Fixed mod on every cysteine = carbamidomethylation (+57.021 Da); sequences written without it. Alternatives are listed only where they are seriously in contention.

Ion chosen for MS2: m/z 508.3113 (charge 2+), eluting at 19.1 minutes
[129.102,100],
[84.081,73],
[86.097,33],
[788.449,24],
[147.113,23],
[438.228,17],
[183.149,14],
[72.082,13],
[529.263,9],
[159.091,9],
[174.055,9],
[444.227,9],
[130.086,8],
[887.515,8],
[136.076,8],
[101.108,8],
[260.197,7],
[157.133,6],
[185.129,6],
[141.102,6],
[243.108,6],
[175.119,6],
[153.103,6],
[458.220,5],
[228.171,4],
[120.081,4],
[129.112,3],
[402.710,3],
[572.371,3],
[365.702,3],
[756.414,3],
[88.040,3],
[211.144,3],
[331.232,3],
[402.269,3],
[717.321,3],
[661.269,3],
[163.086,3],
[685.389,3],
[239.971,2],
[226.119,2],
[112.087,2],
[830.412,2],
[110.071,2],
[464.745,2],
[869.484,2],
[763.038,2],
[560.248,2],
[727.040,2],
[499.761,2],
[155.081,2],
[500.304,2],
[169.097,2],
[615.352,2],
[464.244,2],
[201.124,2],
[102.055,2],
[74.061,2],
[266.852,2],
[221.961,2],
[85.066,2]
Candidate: KVTDAVAAIK
Match confidence: very strong
Modified residues: none; Theoretical neutral mass: 1014.6073 Da; Error: +0.7 ppm; Bonds covered: 7 of 9; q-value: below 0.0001; Source protein: GDP-mannose 4,6-dehydratase (gmd, H7C7I0); Residues: 195-204; Protein's organism: Caulobacter vibrioides; Precursor neutral mass: 1014.608 Da; Stretches of unproven order: T3-D4, A5-V6
Fragment annotation: 72.082 is imm V, 74.061 is imm T, 84.081 is imm K-NH3, 86.097 is imm L/I, 88.040 is imm D, 101.108 is a1, 129.102 is y1-H2O, 130.086 is y1-NH3, 147.113 is y1, 211.144 is b2-NH3, 228.171 is b2, 260.197 is y2, 331.232 is y3, 402.269 is y4, 572.371 is y6, 685.389 is b7, 756.414 is b8, 788.449 is y8, 887.515 is y9

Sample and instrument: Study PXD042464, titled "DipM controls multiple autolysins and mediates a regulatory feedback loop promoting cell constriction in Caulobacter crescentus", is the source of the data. The sample derives from Caulobacter vibrioides. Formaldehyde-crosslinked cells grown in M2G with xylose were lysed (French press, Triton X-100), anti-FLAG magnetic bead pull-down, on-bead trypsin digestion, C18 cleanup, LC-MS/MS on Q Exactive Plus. Recorded for this sample: strain: NA1000 derivative; material: cells; extract: anti-FLAG co-immunoprecipitation after formaldehyde crosslinking. The protease here was trypsin. Instrument: Q Exactive Plus (fragmentation by HCD).